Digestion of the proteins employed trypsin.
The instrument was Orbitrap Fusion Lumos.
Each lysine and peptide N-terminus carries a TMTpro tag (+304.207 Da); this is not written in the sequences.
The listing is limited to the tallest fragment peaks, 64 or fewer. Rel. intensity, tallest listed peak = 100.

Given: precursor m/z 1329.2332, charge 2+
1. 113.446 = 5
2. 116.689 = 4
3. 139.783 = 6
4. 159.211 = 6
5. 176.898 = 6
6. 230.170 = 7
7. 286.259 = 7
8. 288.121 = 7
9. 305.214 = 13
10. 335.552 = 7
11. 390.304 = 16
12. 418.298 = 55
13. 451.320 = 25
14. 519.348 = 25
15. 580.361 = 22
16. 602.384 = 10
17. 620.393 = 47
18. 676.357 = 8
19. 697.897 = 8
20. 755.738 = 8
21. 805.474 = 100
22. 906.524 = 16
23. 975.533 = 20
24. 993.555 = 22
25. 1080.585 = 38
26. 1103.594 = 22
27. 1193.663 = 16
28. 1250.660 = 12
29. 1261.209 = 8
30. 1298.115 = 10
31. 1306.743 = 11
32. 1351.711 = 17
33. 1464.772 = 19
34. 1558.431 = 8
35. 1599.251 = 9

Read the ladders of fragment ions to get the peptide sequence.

The 2+ precursor ion, m/z 1329.2332, has neutral mass 2656.452 Da.

y series | from C-terminus | start H2O + H+ (19.018):
y1 451.320: +432.302 = K(+304.21)
y2 580.361: +129.041 = E
y4 805.474: +225.113 = a gap that could be P + Q
y5 906.524: +101.050 = T
y6 993.555: +87.031 = S
y7 1080.585: +87.030 = S
y8 1193.663: +113.078 = L/I
y9 1306.743: +113.080 = L/I
Gap from the last y ion to MH+: 1350.72 = a gap of unknown composition

Reading from the N-terminal end, the b series starts at a proton (1.007):
b1 418.298: +417.291 = L/I with the terminal +304.21
b2 519.348: +101.050 = T
b3 620.393: +101.045 = T
b(n) 975.533: +355.140 = a gap of unknown composition
b(n) 1103.594: +128.061 = Q
b(n) 1250.660: +147.066 = F
b(n) 1351.711: +101.051 = T

Result: LTT[355.140]QFTLLSST[225.113]EK, incomplete where a mass is shown. I and L are not distinguished.

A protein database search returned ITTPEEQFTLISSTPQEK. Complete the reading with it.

355.140 = PEE (calculated 355.138)
225.113 = PQ (calculated 225.111)
Its calculated mass is 2656.446 Da, and the precursor gives 2656.452.

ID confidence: near certain
Ion assignments: 305.21 is cleaved tag, 390.30 is a1, 418.30 is b1, 451.32 is y1, 519.35 is b2, 580.36 is y2, 602.38 is b3-H2O, 620.39 is b3, 805.47 is y4, 906.52 is y5, 975.53 is b6, 993.56 is y6, 1080.59 is y7, 1103.59 is b7, 1193.66 is y8, 1250.66 is b8, 1306.74 is y9, 1351.71 is b9, 1464.77 is b10